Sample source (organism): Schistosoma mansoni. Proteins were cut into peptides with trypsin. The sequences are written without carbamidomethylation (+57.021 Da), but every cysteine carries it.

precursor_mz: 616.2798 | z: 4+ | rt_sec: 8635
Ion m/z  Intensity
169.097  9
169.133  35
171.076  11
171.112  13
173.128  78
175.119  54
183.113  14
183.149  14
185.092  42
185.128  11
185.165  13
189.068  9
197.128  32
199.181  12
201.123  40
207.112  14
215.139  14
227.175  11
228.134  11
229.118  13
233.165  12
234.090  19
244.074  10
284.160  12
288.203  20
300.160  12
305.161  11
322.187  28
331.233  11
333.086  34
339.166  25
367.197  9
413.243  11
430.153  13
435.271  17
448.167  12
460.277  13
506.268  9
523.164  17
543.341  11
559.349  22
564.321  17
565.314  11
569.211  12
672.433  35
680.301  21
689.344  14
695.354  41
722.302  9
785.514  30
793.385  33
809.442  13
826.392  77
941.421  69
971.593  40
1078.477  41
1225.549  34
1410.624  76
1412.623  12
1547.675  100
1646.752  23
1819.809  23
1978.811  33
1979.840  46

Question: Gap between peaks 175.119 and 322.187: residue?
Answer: Observed 147.068, residue mass 147.068, matched to phenylalanine (F).

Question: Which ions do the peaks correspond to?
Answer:
m/z 175.119: y1 +R
m/z 322.187: y2 +F
m/z 435.271: y3 +L
m/z 695.354: y5 +ME
m/z 826.392: y6 +M
m/z 941.421: y7 +D
m/z 1078.477: y8 +H
m/z 1225.549: y9 +F
m/z 1410.624: y11 +GQ
m/z 1547.675: y12 +H
m/z 1646.752: y13 +V
m/z 185.092: b2 +SP
m/z 284.160: b3 +V
m/z 305.161: y2-NH3
m/z 367.197: b4-H2O
m/z 169.133: PV-CO internal
m/z 173.128: VT-CO internal
m/z 183.113: VT-H2O internal
m/z 197.128: PV internal
m/z 201.123: VT internal
m/z 333.086: CGD internal

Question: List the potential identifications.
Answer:
* SPVTVCGDVHGQFHDMMELFR: 99%

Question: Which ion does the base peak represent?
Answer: m/z 1547.675: y12, the last 12 residues (HGQFHDMMELFR), charge 1+.

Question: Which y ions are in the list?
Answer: y1, y2, y3, y5, y6, y7, y8, y9, y11, y12 and y13.

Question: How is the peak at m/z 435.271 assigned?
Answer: m/z 435.271 = y3; the last 3 residues (LFR), charge 1+.